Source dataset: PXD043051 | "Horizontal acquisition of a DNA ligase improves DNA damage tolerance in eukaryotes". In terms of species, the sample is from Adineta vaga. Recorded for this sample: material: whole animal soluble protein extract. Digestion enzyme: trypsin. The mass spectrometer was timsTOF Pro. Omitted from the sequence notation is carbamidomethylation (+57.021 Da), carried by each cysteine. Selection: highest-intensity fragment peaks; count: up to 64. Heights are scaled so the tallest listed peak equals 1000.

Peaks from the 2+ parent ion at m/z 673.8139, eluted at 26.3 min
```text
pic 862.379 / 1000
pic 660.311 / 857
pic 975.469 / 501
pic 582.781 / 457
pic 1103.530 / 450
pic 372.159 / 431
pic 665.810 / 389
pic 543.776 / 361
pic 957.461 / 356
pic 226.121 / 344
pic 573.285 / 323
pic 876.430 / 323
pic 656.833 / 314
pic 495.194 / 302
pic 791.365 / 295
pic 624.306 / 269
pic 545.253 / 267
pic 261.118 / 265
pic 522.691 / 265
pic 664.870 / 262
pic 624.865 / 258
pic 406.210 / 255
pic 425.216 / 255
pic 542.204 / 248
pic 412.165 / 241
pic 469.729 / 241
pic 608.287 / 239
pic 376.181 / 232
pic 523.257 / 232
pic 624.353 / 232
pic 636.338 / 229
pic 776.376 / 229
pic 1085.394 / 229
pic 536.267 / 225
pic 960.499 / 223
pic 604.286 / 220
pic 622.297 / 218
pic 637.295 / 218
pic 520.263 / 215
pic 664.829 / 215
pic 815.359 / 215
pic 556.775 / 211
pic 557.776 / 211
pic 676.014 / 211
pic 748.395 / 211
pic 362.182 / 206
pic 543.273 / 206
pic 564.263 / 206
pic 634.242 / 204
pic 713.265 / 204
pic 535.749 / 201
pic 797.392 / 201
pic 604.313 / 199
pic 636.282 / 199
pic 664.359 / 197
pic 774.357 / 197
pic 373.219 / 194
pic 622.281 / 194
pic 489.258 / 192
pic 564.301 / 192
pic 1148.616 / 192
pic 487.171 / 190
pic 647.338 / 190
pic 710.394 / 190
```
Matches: {"NEQIAMHFNDK": "almost certain, 99%"}
Elemental formula: C57H87N17O19S
Error: +3.5 ppm
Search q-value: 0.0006
Residues the ladder does not order: N1-E2, N9-K11
Peaks accounted for:
376.181 y3
523.257 y4
543.273 y9-H2O^2
608.287 y10-NH3^2
660.311 y5
791.365 y6
862.379 y7
957.461 y8-H2O
975.469 y8
1103.530 y9